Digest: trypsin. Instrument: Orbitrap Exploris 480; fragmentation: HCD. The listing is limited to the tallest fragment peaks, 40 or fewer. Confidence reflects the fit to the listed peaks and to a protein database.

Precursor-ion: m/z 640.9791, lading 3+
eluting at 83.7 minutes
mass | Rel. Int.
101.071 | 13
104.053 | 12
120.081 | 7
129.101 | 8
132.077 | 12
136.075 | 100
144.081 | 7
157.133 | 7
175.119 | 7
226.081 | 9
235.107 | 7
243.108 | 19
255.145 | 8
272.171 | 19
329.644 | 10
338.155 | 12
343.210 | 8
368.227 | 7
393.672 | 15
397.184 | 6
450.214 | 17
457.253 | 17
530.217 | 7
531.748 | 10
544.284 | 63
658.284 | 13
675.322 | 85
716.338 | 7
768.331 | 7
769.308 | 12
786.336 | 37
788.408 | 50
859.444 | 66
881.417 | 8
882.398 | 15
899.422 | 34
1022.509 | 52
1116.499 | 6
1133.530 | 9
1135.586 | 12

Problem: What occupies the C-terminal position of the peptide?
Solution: R = arginine.

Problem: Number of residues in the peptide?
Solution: Length: 17 residues.

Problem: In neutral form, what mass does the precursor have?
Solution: By the relation M = (m/z − 1.00728) × 3, M is 1919.915 Da.

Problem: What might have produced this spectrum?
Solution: NQTADQQLYALMSNAPR (prob. 99%)

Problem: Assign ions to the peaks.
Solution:
  136.075 imm. Y
  675.322 y6
  859.444 y8
  544.284 y5
  1022.509 y9
  788.408 y7
  786.336 b7
  899.422 b8
  272.171 y2
  243.108 b2
  457.253 y4
  882.398 b8-NH3
  101.071 imm. Q
  658.284 b6
  769.308 b7-NH3
  1135.586 y10
  104.053 imm. M
  1133.530 b10
  226.081 b2-NH3
  343.210 y3
  881.417 b8-H2O
  255.145 y2-NH3
  235.107 internal-YA
  530.217 b5
  768.331 b7-H2O
  175.119 y1
  1116.499 b10-NH3
  397.184 b4-H2O